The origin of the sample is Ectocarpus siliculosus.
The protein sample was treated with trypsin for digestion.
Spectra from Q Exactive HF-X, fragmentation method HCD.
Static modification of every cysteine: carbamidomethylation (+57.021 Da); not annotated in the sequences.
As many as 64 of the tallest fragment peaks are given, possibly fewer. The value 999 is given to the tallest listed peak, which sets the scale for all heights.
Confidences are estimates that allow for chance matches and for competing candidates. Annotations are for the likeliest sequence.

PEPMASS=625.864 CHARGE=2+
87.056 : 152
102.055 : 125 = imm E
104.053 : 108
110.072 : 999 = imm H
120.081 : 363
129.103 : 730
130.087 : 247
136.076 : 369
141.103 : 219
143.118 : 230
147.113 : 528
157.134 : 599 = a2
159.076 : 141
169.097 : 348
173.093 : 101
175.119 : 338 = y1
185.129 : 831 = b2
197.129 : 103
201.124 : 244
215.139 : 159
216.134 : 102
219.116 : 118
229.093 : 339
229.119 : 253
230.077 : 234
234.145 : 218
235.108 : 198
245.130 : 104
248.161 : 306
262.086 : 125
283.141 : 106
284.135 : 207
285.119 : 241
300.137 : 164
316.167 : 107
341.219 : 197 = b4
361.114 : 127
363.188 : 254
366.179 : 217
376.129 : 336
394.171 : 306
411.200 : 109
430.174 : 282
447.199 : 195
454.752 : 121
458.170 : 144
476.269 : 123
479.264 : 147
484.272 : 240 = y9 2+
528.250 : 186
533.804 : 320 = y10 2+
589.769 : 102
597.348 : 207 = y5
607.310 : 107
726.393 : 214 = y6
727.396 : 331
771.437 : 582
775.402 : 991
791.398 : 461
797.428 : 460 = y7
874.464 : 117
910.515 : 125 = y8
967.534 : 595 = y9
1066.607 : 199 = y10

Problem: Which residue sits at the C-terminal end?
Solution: The residue is arginine (R).

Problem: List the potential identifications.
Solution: ALVGLAESHVVR (0.99)
Probable second peptide in the scan: GGNM(+15.99)VPAMIDTK, charge 2, m/z 625.30; its peaks: y1 at 147.113, b3 at 229.093, y2 at 248.161, y3 at 363.188, b4 at 376.129, y5 at 607.310, y7 at 775.402